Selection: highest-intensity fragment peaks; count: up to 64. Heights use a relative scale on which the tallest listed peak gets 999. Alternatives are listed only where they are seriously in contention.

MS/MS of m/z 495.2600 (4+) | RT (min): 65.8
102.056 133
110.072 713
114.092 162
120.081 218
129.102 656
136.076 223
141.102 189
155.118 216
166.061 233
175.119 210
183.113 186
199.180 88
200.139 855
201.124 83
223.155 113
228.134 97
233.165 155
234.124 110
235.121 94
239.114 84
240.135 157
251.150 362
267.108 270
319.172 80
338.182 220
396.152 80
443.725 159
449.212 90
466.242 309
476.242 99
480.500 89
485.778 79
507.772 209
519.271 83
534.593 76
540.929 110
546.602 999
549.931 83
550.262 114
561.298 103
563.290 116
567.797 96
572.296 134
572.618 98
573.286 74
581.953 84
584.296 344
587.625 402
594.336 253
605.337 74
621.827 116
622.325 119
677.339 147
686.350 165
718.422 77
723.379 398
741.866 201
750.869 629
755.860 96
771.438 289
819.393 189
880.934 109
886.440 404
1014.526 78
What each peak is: 175.119 is y1; 338.182 is y2; 466.242 is y3; 594.336 is y4; 723.379 is y5; 886.440 is y6; 443.725 is y6++; 507.772 is y7++; 572.296 is y8++; 621.827 is y9++; 686.350 is y10++; 750.869 is y11++; 819.393 is y12++; 546.602 is y12+++; 584.296 is y13+++; 228.134 is b2; 449.212 is y3-NH3; 563.290 is y8-H2O++; 677.339 is y10-H2O++; 741.866 is y11-H2O++; 200.139 is a2; 223.155 is internal IH-CO; 239.114 is internal HE-CO; 251.150 is internal IH; 267.108 is internal HE; 396.152 is internal HEE; 102.056 is imm. E; 110.072 is imm. H; 136.076 is imm. Y; 622.325 is y9++ isotope
Match: NIIHEEVEKYEKQYR
Match probability: 90%
Formula: C88H136N24O28
Backbone bonds with an ion: 13 of 14
Protein: Interferon-induced GTP-binding protein Mx2 (MX2, P20592)
Protein positions: 474-488
Taxon: Homo sapiens
Precursor neutral mass: 1977.011 Da

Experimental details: organism=Homo sapiens. Experimental condition: material: peripheral blood mononuclear cells; treatment: inflammatory stimulation plus dexamethasone; extract: nuclear proteins; method: Q Exactive LC-MS/MS. Digestion enzyme: trypsin. Fragmentation by HCD.